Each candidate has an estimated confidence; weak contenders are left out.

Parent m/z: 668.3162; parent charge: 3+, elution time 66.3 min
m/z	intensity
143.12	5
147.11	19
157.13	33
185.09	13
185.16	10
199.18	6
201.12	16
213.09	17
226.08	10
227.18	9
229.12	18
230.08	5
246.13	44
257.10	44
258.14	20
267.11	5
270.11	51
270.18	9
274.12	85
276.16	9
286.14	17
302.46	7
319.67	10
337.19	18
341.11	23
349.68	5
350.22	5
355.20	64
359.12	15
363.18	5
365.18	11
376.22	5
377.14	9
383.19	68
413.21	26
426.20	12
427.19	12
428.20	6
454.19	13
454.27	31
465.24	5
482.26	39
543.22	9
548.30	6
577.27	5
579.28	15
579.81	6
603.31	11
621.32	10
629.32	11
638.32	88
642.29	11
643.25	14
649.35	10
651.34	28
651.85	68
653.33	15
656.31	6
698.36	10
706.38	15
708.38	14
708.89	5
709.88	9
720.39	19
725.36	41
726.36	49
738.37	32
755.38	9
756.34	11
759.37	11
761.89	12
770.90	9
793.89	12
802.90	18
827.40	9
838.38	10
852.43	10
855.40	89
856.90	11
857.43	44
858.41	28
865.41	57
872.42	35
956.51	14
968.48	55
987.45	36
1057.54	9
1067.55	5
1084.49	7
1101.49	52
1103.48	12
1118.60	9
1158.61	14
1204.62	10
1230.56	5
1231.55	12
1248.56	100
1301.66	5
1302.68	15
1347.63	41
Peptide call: LC(+57.02)PDGLVFNDFSPQHEK
Posterior probability: 99%
Modified residues: carbamidomethylation on C2
Monoisotopic mass: 2001.9255 Da
Bonds covered: 13 of 16
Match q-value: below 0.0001
Residues the ladder does not order: L1-C2, P3-D4, P13-Q14
Fragment ions:
147.11  y1+
246.13  a2+
258.14  y2-H2O+
270.11  int. PDG
270.18  int. GLV
274.12  b2+
276.16  y2+
286.14  int. DGL
319.67  y5++
363.18  y6++
377.14  int. FND
383.19  int. PDGL
413.21  y3+
428.20  y7-NH3++
482.26  int. PDGLV
543.22  b5+
577.27  y15+++
629.32  int. PDGLVF
638.32  y5+
656.31  b6+
725.36  y6+
755.38  b7+
759.37  y13++
855.40  y7-NH3+
856.90  y15-NH3++
865.41  y15++
872.42  y7+
987.45  y8+
1101.49  y9+
1230.56  y10-H2O+
1248.56  y10+
1347.63  y11+

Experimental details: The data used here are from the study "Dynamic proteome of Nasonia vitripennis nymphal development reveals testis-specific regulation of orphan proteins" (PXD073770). This sample is of Nasonia vitripennis origin. The protein sample was treated with trypsin for digestion. Instrument: Q Exactive HF.